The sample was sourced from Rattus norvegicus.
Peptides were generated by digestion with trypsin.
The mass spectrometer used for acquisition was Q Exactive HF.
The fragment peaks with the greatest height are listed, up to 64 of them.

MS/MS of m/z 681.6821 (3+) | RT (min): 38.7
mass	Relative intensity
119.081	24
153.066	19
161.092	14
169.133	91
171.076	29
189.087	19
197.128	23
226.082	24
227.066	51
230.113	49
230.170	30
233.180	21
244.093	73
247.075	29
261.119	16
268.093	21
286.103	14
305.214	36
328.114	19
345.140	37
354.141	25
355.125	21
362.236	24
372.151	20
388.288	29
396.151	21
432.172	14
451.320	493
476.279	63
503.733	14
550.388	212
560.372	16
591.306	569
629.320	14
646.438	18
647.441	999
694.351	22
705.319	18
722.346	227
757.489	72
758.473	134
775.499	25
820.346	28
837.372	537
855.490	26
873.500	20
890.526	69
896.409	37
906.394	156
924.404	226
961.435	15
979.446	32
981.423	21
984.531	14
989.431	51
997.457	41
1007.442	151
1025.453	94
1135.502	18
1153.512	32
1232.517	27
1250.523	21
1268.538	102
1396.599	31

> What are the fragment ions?
ion	m/z
int ST-CO	161.092
int PV-CO	169.133
int ST-H2O	171.076
int ST	189.087
int PV	197.128
int TQ	230.113
int QD	244.093
int DM	247.075
intact tag	305.214
int TQD	345.140
b1	362.236
int QDQ	372.151
int DSTQ	432.172
y1	451.320
b2	476.279
y2	550.388
b3	591.306
y3	647.441
a4	694.351
b4-NH3	705.319
b4	722.346
y4-H2O	757.489
y4-NH3	758.473
y4	775.499
b5-NH3	820.346
b5	837.372
y5-NH3	873.500
y5	890.526
a6	896.409
b6-H2O	906.394
b6	924.404
a7	997.457
b7-H2O	1007.442
b7	1025.453
b8-H2O	1135.502
b8	1153.512
b9-H2O	1250.523
b9	1268.538
b10	1396.599

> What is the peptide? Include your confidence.
[+304.2071]-GNDMDSTQDQPVK[+304.2071] (99%)